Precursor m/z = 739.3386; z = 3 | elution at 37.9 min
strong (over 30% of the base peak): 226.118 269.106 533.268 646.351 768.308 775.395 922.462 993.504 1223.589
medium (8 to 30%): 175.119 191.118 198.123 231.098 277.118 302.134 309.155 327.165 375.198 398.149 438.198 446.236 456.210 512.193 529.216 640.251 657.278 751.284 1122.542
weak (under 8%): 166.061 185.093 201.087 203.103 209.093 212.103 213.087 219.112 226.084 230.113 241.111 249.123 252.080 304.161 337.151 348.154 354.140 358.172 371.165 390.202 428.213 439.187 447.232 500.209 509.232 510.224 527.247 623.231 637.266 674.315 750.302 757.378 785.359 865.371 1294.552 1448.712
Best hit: MHENQQPQTEAFELSAAER
Reliability: firm
Molecular formula: C92H142N28O34S | Theoretical neutral mass: 2214.9964 Da | Precursor error: -1.1 ppm | Intensity explained: 91% | Bond coverage: 16 of 18 | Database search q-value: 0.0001 | Source protein: NADH-quinone oxidoreductase subunit E (nuoE, P0AFD1) | Protein's organism: Escherichia coli | Precursor neutral mass: 2214.994 Da
Ion assignments: y1+ 175.119 | internal AF-CO 191.118 | internal QP-CO 198.123 | internal EA 201.087 | internal TE-CO 203.103 | internal QT-H2O 212.103 | internal TE-H2O 213.087 | internal AF 219.112 | internal QP 226.118 | internal QT 230.113 | internal TE 231.098 | a2+ 241.111 | internal FE-CO 249.123 | b2+ 269.106 | internal FE 277.118 | internal TEA 302.134 | y2+ 304.161 | internal PQT-H2O 309.155 | internal PQT 327.165 | internal EAF 348.154 | y3-NH3+ 358.172 | internal NQQ 371.165 | y3+ 375.198 | internal FEL 390.202 | b3+ 398.149 | y4+ 446.236 | internal PQTE 456.210 | internal ENQQ 500.209 | b4+ 512.193 | internal PQTEA 527.247 | y5+ 533.268 | b5+ 640.251 | y6+ 646.351 | internal PQTEAF 674.315 | b6-H2O+ 750.302 | b6-NH3+ 751.284 | y7-H2O+ 757.378 | b6+ 768.308 | y7+ 775.395 | y8+ 922.462 | y9+ 993.504 | y10+ 1122.542 | y11+ 1223.589 | b11+ 1294.552 | y13+ 1448.712

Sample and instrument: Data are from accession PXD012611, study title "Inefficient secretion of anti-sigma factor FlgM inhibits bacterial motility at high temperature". Sample: Escherichia coli. The protein sample was treated with trypsin for digestion. For these measurements the instrument was Q Exactive.